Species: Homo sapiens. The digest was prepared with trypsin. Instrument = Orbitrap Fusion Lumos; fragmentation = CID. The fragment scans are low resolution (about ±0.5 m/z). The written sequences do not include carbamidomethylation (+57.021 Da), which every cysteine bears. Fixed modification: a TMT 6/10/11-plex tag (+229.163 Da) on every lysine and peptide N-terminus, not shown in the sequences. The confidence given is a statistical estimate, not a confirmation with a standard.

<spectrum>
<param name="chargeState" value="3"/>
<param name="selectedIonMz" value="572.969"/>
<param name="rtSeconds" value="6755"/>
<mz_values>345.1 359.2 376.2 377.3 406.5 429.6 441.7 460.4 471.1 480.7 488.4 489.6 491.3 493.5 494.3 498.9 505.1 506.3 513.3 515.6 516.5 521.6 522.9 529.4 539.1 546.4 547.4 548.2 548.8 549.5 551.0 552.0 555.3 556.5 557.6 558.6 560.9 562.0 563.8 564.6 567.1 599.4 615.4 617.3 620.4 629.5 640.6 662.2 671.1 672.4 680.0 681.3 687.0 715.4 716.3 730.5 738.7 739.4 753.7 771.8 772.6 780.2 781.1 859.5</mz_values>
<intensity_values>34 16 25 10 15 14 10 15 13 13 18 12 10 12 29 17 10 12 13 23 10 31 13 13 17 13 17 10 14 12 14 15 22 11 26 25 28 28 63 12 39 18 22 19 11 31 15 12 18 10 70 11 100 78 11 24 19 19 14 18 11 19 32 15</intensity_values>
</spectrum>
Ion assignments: 345.1 (b1); 359.2 (y3); 488.4 (y4); 494.3 (b6^2); 551.0 (b7^2); 567.1 (precursor-18^3); 615.4 (b8^2); 617.3 (y5); 629.5 (y10^2); 680.0 (b9^2); 687.0 (y11^2); 715.4 (b10^2); 730.5 (y6); 859.5 (y7)
Likeliest peptide: DDRIEELEEALR
Confidence in the match: high
Monoisotopic mass: 1715.8893 Da | Matched intensity: 38% | Protein: ELKS/Rab6-interacting/CAST family member 1 (ERC1, Q8IUD2) | Location: 836-847 | Measured neutral mass: 1715.885 Da | Stretches of unproven order: R3-E5, L11-R12